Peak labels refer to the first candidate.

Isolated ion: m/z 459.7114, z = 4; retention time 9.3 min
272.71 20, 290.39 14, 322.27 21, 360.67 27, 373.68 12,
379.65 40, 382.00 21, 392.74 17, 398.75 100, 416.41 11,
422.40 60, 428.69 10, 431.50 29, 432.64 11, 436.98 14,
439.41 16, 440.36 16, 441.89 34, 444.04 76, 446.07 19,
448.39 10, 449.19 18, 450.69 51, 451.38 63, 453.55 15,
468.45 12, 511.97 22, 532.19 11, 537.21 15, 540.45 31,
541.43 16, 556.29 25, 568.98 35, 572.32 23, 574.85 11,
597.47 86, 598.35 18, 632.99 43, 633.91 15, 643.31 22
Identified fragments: 322.27: b_6(2+) | 379.65: y_11(3+) or b_8(2+) | 398.75: y_12(3+) or b_9-H2O(2+) | 422.40: y_13(3+) | 451.38: b_10(2+) | 511.97: y_9(2+) | 537.21: b_12(2+) | 540.45: y_10(2+) | 568.98: y_11(2+) | 572.32: b_5 | 597.47: y_12(2+) | 632.99: y_13(2+) | 643.31: b_6
Proposed sequence: M[Oxidation]SHTVAGGGSGDHSHQVR, 0.90
Modifications: oxidation on M1 | Chemical formula: C72H114N28O27S | Calculated monoisotopic mass: 1834.8129 Da | Neutral mass: 1834.816 Da | Termini: one end was not made by the enzyme | Order not shown by the fragments: M1-V5, G11-D12, H13-R18

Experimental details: Sample conditions: run type: standard; material: synthetic tryptic peptide pool. Fragmentation was carried out by CID, with Orbitrap Fusion ETD as the instrument. Fragment masses are of low resolution, good to about 0.5 m/z. No biological sample was used; the peptides were synthesised.